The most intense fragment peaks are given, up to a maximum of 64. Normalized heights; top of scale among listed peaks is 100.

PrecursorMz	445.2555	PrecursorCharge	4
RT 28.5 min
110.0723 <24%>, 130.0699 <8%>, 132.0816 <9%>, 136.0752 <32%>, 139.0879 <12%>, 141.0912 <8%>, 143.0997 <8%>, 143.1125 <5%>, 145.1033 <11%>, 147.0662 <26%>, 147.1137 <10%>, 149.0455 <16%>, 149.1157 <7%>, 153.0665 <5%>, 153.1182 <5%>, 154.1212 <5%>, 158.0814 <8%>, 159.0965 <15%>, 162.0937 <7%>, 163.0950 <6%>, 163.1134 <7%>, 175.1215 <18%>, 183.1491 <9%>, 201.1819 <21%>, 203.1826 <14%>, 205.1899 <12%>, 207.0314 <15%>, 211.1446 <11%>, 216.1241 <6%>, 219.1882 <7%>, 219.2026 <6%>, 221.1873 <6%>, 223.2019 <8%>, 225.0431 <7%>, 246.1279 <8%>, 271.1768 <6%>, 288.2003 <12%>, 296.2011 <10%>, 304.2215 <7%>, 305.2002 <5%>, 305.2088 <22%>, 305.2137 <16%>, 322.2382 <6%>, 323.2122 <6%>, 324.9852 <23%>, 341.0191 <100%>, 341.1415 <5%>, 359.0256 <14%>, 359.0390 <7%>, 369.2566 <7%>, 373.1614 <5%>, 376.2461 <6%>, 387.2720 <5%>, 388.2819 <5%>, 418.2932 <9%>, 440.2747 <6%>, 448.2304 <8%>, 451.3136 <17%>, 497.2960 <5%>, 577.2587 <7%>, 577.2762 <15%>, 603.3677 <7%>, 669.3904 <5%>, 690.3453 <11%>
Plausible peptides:
1. (+304.21)-K(+304.21)TSYLEC(+57.02)IR [0.90]
Mods: an iTRAQ 8-plex tag on the N-terminus, an iTRAQ 8-plex tag on K1 and carbamidomethylation on C7
Theoretical neutral mass: 1777.0018 Da
Precursor error: -5.0 ppm
Explained intensity: 18%
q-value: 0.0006
Species: Felis catus
Observed mass: 1776.993 Da
Stretches of unproven order: T2-Y4
Annotated peaks:
y1	175.1215
y2	288.2003
y3	448.2304
y4	577.2762
y5	690.3453
b1^2	369.2566
y2-NH3	271.1768
imm. Y	136.0752
cleaved tag	305.2088

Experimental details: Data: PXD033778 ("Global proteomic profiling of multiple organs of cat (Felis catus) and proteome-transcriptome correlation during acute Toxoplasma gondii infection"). The material is from Felis catus. The sample: time: 7 days post-infection. The protein sample was treated with trypsin for digestion. Instrument for these spectra: TripleTOF 5600.